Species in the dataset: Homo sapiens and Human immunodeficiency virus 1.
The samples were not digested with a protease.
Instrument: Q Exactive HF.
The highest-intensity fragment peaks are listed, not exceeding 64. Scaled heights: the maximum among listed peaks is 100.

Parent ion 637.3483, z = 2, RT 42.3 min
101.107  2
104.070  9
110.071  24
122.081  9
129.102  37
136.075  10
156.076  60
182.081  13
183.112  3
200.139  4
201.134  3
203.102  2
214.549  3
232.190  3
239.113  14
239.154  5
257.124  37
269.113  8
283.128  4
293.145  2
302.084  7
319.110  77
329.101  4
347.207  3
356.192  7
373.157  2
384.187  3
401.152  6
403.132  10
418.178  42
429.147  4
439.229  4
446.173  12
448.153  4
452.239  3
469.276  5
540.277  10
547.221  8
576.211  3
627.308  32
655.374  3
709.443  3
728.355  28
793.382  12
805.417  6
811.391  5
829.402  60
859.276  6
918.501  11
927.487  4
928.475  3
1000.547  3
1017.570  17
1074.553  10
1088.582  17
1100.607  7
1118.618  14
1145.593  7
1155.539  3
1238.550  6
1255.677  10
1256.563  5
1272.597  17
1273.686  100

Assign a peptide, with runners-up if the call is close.
KAFGNTSVLVTH, 99%

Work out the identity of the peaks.
- a1, 101.107
- immonium H, 110.071
- y1, 156.076
- b2-NH3, 183.112
- b2, 200.139
- y2-H2O, 239.113
- y2, 257.124
- b3, 347.207
- y3, 356.192
- y4, 469.276
- y6, 655.374
- b8, 805.417
- b9, 918.501
- y9, 927.487
- b10-NH3, 1000.547
- b10, 1017.570
- y10, 1074.553
- b11-H2O, 1100.607
- b11, 1118.618
- y11, 1145.593
- precursor, 1273.686